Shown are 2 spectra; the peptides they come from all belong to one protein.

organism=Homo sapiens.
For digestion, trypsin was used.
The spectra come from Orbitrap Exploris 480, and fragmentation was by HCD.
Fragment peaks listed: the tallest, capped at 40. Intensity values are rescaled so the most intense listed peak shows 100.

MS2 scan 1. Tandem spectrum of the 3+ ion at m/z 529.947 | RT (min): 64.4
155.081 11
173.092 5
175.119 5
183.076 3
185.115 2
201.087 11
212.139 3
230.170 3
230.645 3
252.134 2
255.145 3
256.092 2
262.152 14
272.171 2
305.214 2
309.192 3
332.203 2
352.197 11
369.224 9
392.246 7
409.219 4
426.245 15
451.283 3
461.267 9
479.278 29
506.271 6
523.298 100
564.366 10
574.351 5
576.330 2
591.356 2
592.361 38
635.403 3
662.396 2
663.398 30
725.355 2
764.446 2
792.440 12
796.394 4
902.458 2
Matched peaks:
523.298: y5
592.361: b3
663.398: b4
479.278: b2
426.245: y4
262.152: y5²⁺
792.440: b5
352.197: y3-NH3
155.081: internal-PG
201.087: internal-AE
564.366: a3
369.224: y3
461.267: b2-H2O
392.246: b1
506.271: y5-NH3
173.092: internal-AE-CO
574.351: b3-H2O
175.119: y1
409.219: y4-NH3
796.394: y8
183.076: internal-AE-H2O
255.145: y2-NH3
451.283: a2
635.403: a4
725.355: y7
272.171: y2
252.134: internal-PGP
305.214: tag ion
764.446: a5
185.115: y3²⁺
Match: [TMTpro]-SSLAEASDPGPPR - 99%

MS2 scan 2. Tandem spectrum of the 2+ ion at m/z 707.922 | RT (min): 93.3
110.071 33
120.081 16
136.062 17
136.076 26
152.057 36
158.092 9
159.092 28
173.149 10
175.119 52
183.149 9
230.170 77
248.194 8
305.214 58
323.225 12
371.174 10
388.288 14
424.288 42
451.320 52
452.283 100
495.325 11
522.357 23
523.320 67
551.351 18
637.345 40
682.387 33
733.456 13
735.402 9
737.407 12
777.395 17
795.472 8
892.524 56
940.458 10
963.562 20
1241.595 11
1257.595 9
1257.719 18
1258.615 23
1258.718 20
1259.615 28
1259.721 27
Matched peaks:
452.283: b1
523.320: b2
305.214: tag ion
892.524: y5
451.320: y1
424.288: a1
682.387: y3
522.357: y2
963.562: y6
120.081: immonium F
733.456: b4
495.325: a2
371.174: internal-PLC[Carbamidomethyl]
795.472: y4
Match: [TMTpro]-FAPLC[Carbamidomethyl]AK[TMTpro] - 99%

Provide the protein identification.
LIM domain-binding protein 3 (LDB3, O75112).

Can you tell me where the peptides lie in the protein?
SSLAEASDPGPPR (153-165), FAPLCAK (606-612).

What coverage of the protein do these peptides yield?
20 of 727 residues, which is 3%.